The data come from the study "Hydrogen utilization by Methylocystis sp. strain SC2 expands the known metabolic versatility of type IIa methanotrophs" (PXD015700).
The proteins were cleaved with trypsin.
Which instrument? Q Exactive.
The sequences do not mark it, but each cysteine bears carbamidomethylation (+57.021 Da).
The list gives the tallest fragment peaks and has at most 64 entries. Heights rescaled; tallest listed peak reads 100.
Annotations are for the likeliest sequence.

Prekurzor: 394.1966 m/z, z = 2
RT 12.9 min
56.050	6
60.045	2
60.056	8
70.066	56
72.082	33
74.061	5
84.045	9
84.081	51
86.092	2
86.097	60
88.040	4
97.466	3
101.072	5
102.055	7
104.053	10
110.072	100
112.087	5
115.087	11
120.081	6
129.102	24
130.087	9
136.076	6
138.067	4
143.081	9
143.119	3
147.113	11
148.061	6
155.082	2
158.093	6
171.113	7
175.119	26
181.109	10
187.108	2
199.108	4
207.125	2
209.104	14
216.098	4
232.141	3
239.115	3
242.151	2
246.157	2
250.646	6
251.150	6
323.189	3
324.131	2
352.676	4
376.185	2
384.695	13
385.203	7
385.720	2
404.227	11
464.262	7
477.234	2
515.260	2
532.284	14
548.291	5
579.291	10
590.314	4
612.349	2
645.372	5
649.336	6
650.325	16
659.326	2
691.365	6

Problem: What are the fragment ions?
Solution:
* 110.07 = H immonium
* 175.12 = y1
* 650.33 = y6
* 209.10 = b2
* 579.29 = y5
* 181.11 = a2
* 464.26 = y4
* 158.09 = y1-NH3
* 120.08 = F immonium
* 112.09 = R-NH3 immonium
* 88.04 = D immonium
* 246.16 = y2
* 324.13 = b3

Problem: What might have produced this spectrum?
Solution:
* HADFAAR, probability 0.98

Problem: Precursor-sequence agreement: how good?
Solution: The m/z calculates to 394.1959, so the error is +1.7 ppm.

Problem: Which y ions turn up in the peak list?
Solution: y1, y2, y4, y5 and y6.

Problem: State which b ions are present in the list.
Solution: b2 and b3.